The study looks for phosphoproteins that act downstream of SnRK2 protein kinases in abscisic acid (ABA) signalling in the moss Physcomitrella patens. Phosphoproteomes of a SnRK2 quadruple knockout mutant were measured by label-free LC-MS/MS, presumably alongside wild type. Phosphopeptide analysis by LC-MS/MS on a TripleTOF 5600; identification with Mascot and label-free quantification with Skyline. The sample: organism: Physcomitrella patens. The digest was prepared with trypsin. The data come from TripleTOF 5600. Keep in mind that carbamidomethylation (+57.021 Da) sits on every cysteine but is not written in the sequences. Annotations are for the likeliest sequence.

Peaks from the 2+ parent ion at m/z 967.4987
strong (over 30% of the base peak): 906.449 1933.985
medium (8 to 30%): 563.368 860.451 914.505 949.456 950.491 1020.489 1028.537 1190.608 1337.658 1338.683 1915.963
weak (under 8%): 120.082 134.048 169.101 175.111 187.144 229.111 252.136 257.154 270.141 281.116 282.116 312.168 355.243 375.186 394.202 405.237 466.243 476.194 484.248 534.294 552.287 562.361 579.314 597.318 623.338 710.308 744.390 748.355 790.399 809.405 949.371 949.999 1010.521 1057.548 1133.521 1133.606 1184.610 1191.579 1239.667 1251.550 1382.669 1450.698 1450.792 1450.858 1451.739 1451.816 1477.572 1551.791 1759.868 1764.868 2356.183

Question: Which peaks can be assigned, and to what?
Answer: y4 = 552.287; y5 +A = 623.338; y7 +GE = 809.405; y8 +P = 906.449; y9 +N = 1020.489; y11 +GL = 1190.608; y12 +F = 1337.658; y14 +TI = 1551.791; y16^2+ +PA = 860.451; b5 = 484.248; b6 +I = 597.318; b7 +F = 744.390; b9 +GL = 914.505; b10 +N = 1028.537; b14 = 1382.669; b17 +FMV = 1759.868; b6-H2O = 579.314; b10-H2O = 1010.521; precursor = 1933.985; immonium F = 120.082

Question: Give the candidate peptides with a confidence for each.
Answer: VDPATIFGLNPGEAFMVR, 0.99

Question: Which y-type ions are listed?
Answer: y4, y5, y7, y8, y9, y11, y12, y14 and y16.

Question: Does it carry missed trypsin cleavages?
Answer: None were missed.

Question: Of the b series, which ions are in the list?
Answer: b5, b6, b7, b9, b10, b14 and b17.